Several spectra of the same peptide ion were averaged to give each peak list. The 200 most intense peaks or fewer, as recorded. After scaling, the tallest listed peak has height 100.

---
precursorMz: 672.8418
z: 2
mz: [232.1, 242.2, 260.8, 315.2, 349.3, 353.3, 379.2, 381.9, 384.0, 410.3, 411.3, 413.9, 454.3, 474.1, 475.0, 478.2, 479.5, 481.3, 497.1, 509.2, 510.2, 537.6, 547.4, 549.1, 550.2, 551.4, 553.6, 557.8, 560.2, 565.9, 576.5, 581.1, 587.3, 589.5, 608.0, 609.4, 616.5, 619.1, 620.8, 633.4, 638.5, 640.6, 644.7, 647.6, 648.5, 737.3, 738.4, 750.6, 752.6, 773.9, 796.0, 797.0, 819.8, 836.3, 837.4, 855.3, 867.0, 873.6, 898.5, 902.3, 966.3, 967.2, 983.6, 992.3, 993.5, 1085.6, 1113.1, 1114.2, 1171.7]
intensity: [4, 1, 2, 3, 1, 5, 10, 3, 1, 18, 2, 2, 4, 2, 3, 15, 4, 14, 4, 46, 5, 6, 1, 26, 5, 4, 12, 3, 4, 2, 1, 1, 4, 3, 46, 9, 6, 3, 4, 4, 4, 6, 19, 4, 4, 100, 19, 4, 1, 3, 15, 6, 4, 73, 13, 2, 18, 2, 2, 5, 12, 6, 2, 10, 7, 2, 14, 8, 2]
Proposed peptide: Q(-17.03)QIGVVGMAVM(+15.99)GR (0.99)
Formula: C56H97N17O17S2
Calculated monoisotopic mass: 1343.6690 Da
Intensity explained: 69%
Protein: 6-phosphogluconate dehydrogenase, decarboxylating (gnd, P00350)
Location: 4-16
Identified fragments: y2 (232.1), y3 (379.2), a4 (381.9), b4 or y8-NH3²⁺ (410.3), y4 (478.2), a5 (481.3), b5 (509.2), b5 isotope (510.2), y5 (549.1), y5 isotope (550.2), y11²⁺ (553.6), b6 (608.0), y7 (737.3), y7 isotope (738.4), b8 (796.0), b8 isotope (797.0), y8 (836.3), y8 isotope (837.4), b10 (966.3), b10 isotope (967.2), y10 (992.3)

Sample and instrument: The sample was taken from Escherichia coli. Fragmentation mode: CID. Low-resolution MS/MS; allow 0.5 m/z on fragment masses.